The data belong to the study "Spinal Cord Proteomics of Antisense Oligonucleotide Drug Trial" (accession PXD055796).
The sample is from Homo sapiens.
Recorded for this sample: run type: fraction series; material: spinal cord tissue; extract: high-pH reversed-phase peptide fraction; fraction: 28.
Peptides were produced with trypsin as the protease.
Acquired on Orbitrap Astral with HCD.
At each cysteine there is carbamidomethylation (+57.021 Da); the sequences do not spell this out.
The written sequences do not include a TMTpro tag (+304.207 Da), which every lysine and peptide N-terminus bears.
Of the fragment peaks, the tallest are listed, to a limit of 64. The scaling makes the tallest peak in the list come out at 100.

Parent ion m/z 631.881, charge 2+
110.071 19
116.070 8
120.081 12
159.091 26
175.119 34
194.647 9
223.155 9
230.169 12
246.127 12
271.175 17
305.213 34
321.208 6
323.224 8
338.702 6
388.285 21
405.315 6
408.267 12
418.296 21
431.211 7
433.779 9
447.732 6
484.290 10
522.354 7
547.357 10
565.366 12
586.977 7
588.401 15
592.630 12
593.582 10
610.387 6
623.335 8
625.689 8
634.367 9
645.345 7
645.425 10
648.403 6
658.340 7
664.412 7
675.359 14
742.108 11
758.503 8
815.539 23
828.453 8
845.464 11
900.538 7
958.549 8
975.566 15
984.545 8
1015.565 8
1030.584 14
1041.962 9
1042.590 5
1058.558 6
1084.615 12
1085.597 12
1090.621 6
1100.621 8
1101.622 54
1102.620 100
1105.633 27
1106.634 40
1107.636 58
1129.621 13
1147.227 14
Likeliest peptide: LGLGLGCLR - confident, 99%
Mods: only the fixed ones
Explained intensity: 24%
Backbone bonds with an ion: 7 of 8
Protein match: Tudor-interacting repair regulator protein (NUDT16L1, Q9BRJ7)
Residues the ladder does not order: G2-L3
Peak assignments:
cleaved tag: 305.21
y1: 175.12
b6: 815.54
b1: 418.30
y2-NH3: 271.18
b3: 588.40
b7: 975.57
y6: 675.36
y8: 845.46
b4: 645.43
y8-NH3: 828.45
b5: 758.50
y6-NH3: 658.34
y3-NH3: 431.21